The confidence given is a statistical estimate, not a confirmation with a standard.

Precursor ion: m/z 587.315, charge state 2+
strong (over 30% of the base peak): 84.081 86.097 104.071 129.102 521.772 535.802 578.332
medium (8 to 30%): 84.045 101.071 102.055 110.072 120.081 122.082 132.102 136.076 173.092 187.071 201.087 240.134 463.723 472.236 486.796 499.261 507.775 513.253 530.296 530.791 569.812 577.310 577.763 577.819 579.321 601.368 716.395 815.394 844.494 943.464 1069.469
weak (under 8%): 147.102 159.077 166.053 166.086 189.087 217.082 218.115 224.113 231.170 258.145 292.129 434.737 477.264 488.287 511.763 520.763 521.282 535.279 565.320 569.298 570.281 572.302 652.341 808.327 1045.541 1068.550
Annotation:
immonium E-H2O 84.05
immonium K-NH3 84.08
immonium L/I 86.10
immonium Q 101.07
immonium E 102.06
immonium H 110.07
y1 132.10
immonium Y 136.08
y2 231.17
b2-H2O 240.13
b2 258.15
b7-NH3²⁺ 463.72
b7²⁺ 472.24
b8-NH3²⁺ 513.25
b8²⁺ 521.77
b5 652.34
b7 943.46
y8 1045.54
Top hit: KEKEHYQVL
Match confidence: 0.99
Elemental formula: C53H84N14O16
Bonds covered: 5 of 8
Taxon: Homo sapiens
Residues the ladder does not order: K3-H5, Y6-Q7

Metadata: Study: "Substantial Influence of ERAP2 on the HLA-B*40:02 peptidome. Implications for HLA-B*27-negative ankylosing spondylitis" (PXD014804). Sample organism: Homo sapiens. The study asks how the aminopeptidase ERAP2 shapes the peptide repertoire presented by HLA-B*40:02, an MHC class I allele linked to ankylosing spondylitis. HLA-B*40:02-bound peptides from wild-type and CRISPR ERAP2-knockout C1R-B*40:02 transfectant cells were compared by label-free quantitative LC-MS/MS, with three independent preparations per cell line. The analysis was done without digesting the sample with a protease. Recorded with HCD fragmentation (instrument: Q Exactive).